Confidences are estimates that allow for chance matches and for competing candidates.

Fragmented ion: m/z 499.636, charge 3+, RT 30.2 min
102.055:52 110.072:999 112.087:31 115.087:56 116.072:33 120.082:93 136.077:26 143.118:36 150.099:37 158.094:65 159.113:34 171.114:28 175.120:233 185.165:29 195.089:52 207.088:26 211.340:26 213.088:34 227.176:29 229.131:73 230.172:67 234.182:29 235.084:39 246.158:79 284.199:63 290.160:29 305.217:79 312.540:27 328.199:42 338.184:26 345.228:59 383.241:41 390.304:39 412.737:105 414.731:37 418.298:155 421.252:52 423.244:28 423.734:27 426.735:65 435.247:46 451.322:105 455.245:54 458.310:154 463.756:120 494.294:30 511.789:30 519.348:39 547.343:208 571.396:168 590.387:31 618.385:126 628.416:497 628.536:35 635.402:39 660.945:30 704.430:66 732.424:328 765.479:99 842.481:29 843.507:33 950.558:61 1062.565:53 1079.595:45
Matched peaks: 175.120: y1 +R | 246.158: y2 +A | 345.228: y3 +V | 458.310: y4 +L | 571.396: y5 +L | 628.416: y6 +G | 765.479: y7 +H | 383.241: y7^2+ | 950.558: y9 +AN | 1079.595: y10 +E | 418.298: b1 +[+304.2071]-L | 547.343: b2 +E | 618.385: b3 +A | 732.424: b4 +N | 435.247: b5^2+ +H | 463.756: b6^2+ +G | 158.094: y1-NH3 | 229.131: y2-NH3 | 328.199: y3-NH3 | 1062.565: y10-NH3 | 426.735: b5-NH3^2+ | 455.245: b6-NH3^2+ | 511.789: b7-NH3^2+ | 390.304: a1 | 519.348: a2 | 590.387: a3 | 704.430: a4 | 143.118: internal GL-CO | 171.114: internal GL | 195.089: internal HG | 227.176: internal LL | 284.199: internal GLL | 102.055: imm. E | 110.072: imm. H | 112.087: imm. R-NH3 | 305.217: whole tag
Possible identities: {"[+304.2071]-LEANHGLLVAR": "99%"}
Calculated mass: 1495.8796 Da
From protein: Caveolae-associated protein 3 (Cavin3, Q91VJ2)
Species: Mus musculus
Neutral mass: 1495.886 Da

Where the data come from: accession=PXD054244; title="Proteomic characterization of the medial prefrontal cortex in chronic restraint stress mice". Taxon: Mus musculus. Experimental condition: material: medial prefrontal cortex. Proteolysis: trypsin. The measurements were made on Orbitrap Fusion Lumos.